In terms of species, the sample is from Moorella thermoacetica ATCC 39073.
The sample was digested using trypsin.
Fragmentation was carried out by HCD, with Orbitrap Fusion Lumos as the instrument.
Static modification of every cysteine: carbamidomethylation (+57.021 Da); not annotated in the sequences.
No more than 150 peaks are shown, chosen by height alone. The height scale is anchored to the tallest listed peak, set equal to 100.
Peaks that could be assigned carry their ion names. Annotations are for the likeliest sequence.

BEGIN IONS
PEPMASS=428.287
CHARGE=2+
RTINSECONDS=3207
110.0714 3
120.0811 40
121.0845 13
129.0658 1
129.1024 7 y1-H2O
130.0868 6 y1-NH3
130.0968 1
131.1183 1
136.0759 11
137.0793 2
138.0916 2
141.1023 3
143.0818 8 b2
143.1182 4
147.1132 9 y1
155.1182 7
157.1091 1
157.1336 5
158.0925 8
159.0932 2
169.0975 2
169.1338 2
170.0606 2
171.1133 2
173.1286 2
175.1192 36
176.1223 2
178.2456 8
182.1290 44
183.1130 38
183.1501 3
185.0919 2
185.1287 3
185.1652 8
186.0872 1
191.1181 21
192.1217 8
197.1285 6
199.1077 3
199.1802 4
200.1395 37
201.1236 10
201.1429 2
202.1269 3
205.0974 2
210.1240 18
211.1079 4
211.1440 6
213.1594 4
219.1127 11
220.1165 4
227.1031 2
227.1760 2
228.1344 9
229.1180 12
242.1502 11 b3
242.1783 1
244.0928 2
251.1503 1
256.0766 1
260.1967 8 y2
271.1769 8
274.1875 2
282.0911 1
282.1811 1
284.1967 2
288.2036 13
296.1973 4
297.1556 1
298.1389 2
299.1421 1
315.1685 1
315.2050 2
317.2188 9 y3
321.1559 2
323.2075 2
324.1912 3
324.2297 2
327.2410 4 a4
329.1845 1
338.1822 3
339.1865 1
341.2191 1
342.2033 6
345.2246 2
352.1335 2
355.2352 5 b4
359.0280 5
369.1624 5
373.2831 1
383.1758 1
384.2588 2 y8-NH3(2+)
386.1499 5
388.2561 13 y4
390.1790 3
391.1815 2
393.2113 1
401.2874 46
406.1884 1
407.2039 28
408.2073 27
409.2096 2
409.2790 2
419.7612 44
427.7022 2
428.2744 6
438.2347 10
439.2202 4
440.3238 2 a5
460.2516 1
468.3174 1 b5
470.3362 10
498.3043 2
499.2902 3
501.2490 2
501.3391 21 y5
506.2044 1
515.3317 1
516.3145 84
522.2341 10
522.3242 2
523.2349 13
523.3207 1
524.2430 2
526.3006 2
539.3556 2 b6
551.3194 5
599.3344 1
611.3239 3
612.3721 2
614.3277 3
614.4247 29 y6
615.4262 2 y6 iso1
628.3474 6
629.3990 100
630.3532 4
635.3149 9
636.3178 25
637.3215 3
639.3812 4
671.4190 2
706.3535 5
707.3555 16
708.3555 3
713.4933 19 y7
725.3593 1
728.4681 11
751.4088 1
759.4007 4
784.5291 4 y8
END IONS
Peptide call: AAVLLAGLK
Confidence: 90%
Elemental formula: C40H74N10O10
Calculated mass: 854.5589 Da
Share of listed intensity explained: 13%
Cleavages seen: 8 of 8
Order not fixed by the main ion series: none
Looks chimeric with: QVIDLIR, 2+, precursor 428.77. Ions: y1 175.1192, b2 228.1344, y2 288.2036, b3 341.2191, y3 401.2874, y4 516.3145, y5 629.3990, y6 728.4681